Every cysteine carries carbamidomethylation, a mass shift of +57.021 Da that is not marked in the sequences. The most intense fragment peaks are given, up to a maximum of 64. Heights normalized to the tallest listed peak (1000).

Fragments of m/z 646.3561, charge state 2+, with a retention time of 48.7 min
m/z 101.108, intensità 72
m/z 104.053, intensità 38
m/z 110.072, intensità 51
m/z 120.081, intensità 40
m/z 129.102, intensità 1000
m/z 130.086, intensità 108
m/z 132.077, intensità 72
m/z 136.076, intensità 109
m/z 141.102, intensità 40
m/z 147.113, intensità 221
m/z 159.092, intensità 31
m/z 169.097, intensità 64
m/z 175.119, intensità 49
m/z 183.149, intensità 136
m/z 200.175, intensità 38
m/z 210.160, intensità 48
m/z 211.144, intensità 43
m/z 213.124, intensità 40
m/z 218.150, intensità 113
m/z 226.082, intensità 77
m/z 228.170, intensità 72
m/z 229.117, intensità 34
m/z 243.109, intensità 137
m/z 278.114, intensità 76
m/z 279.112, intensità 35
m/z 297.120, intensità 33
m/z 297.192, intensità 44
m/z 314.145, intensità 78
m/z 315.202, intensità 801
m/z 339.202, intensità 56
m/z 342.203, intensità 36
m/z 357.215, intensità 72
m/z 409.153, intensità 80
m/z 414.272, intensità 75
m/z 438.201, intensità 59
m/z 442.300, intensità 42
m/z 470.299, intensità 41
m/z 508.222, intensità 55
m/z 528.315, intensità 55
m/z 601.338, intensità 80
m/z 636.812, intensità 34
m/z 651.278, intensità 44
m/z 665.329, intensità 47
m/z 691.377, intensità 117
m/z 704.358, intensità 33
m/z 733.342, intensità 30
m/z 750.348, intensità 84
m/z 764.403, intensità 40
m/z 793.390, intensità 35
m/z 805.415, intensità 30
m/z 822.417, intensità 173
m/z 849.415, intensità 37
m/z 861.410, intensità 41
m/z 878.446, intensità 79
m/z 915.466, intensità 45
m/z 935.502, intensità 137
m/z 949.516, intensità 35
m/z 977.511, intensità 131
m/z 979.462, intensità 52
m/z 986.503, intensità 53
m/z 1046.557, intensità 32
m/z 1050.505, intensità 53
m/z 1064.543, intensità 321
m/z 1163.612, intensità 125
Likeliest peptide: KVEIMYNVPAK (99%)
Chemical formula: C59H98N14O16S; Theoretical neutral mass: 1290.7006 Da; Error: -2.3 ppm; Explained intensity: 76%; Bond coverage: 10 of 10; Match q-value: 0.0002; Measured neutral mass: 1290.698 Da
Annotated peaks:
101.108	a1
104.053	imm M
129.102	y1-H2O
130.086	y1-NH3
136.076	imm Y
141.102	int. PA-CO
147.113	y1
169.097	int. PA
200.175	a2
210.160	b2-H2O
211.144	b2-NH3
218.150	y2
228.170	b2
229.117	int. VE
278.114	int. YN
297.192	y3-H2O
315.202	y3
339.202	b3-H2O
342.203	int. VEI
357.215	b3
409.153	int. MYN
414.272	y4
442.300	a4
470.299	b4
508.222	int. MYNV
528.315	y5
601.338	b5
691.377	y6
764.403	b6
822.417	y7
861.410	b7-NH3
878.446	b7
935.502	y8
949.516	a8
977.511	b8
1064.543	y9
1163.612	y10

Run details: Biological source: Segatella baroniae B14. The sample: strain: B14; material: cells; medium: M2-B. Protein cleavage by trypsin. Measured on Q Exactive HF (HCD).